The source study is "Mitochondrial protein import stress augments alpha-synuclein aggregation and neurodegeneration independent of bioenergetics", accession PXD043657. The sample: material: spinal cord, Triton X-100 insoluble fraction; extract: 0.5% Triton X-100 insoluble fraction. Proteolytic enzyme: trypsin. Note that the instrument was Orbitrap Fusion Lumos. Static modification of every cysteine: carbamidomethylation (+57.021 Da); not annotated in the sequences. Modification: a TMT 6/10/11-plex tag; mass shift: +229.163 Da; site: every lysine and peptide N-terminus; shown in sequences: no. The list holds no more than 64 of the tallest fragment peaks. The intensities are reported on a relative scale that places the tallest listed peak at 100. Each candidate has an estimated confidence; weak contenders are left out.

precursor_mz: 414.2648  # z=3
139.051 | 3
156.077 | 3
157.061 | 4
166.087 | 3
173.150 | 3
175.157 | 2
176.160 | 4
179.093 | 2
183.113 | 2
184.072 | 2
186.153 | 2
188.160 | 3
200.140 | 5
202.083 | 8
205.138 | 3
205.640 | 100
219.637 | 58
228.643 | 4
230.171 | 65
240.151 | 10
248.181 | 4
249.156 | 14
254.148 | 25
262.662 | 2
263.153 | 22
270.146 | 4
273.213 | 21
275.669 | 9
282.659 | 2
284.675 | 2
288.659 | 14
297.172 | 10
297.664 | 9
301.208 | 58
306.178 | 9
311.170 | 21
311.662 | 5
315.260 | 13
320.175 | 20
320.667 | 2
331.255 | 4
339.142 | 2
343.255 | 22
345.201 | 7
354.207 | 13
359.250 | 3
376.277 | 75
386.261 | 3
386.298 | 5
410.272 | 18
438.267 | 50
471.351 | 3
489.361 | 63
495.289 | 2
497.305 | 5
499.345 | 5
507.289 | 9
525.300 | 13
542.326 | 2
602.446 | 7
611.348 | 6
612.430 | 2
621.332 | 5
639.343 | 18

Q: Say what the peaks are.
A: 184.072 is SN-H2O internal, 202.083 is SN internal, 219.637 is b2^2+, 230.171 is whole tag, 254.148 is b3-H2O^2+, 263.153 is b3^2+, 273.213 is a1, 301.208 is b1, 311.170 is b4-H2O^2+, 311.662 is b4-NH3^2+, 320.175 is b4^2+, 339.142 is HSN internal, 359.250 is y1-NH3, 376.277 is y1, 410.272 is a2, 438.267 is b2, 471.351 is y2-H2O, 489.361 is y2, 497.305 is a3, 507.289 is b3-H2O, 525.300 is b3, 602.446 is y3, 611.348 is a4, 621.332 is b4-H2O, 639.343 is b4

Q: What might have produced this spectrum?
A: AHSNILK
Conf.: 99%